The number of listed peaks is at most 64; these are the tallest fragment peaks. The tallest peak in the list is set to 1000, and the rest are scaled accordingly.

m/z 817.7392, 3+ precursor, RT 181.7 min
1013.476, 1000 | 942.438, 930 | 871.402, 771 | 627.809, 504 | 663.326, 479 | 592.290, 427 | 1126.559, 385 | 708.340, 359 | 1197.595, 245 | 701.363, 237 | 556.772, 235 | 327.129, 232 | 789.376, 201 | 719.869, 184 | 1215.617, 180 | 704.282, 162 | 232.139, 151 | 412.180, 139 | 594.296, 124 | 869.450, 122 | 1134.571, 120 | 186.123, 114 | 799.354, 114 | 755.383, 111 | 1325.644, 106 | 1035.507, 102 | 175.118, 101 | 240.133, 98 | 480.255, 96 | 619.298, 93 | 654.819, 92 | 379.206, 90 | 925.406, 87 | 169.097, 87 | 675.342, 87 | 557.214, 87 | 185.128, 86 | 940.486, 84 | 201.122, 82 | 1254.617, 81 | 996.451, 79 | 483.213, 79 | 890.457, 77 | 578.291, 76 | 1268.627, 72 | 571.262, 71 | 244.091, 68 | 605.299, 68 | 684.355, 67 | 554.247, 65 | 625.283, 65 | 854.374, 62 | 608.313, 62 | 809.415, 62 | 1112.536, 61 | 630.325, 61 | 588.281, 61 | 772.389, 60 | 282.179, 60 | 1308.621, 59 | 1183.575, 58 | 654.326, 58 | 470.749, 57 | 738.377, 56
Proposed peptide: LK[Carbamidomethyl]AMEAPAAGDAAALAAYNNTFGR
Confidence in the match: 50%
Alternatives: [Carbamidomethyl]-LKAMEAPAAGDAAALAAYNNTFGR (5%); LKAME[Carbamidomethyl]APAAGDAAALAAYNNTFGR (5%); LKAM[Carbamidomethyl]EAPAAGDAAALAAYNNTFGR (5%)
The site of the modification is ambiguous.
Observed mass: 2450.196 Da
Fragment annotation, taking the likeliest candidate:
AP internal	169.10
y1	175.12
AL internal	185.13
y2	232.14
APA internal	240.13
AGD internal	244.09
b2-NH3	282.18
y3	379.21
PAAGD internal	412.18
b9^2	470.75
y4	480.26
b11^2	556.77
b12^2	592.29
y5	594.30
b13-NH3^2	619.30
b13^2	627.81
b5	630.33
b14-H2O^2	654.33
b14-NH3^2	654.82
b14^2	663.33
b6	701.36
y6	708.34
b15^2	719.87
b16^2	755.38
y7-NH3	854.37
b8	869.45
y7	871.40
y8-NH3	925.41
b9	940.49
y8	942.44
y9-NH3	996.45
y9	1013.48
b11	1112.54
y10	1126.56
b12	1183.58
y11	1197.60
b13	1254.62
y12	1268.63
b14-NH3	1308.62
b14	1325.64

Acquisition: Conditions of this sample: organism: Synechococcus; treatment: cyanophage infection. Enzyme: trypsin. Peptides were fragmented with HCD and the spectra were recorded on Q Exactive.